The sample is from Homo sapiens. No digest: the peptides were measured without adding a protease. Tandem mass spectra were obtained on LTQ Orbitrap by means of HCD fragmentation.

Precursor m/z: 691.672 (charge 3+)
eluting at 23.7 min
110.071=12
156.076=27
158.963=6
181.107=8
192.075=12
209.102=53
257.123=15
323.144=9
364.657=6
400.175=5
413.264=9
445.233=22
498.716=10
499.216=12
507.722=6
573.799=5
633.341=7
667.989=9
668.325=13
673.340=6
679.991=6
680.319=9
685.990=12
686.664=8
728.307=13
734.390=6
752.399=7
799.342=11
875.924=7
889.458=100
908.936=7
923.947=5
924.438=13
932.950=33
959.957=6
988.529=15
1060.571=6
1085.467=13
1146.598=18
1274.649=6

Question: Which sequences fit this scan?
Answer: AHNNYQAQSAVPLRHETH
Confidence: 99%

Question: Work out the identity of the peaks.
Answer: 110.071 (H immonium), 156.076 (y1+), 181.107 (a2+), 209.102 (b2+), 257.123 (y2+), 323.144 (b3+), 364.657 (b6++), 400.175 (b7++), 445.233 (y7++), 498.716 (b9-H2O++), 499.216 (b9-H2O++ 13C), 507.722 (b9++), 573.799 (y10++), 633.341 (int(PLRHE)), 667.989 (y17+++), 668.325 (y17+++ 13C), 673.340 (y12++), 685.990 (p-NH3+++), 728.307 (b6+), 734.390 (int(PLRHET)), 799.342 (b7+), 875.924 (y15++), 889.458 (y7+), 908.936 (b16++), 923.947 (y16-H2O++), 924.438 (y16-NH3++), 932.950 (y16++), 988.529 (y8+), 1085.467 (b10+), 1146.598 (y10+), 1274.649 (y11+)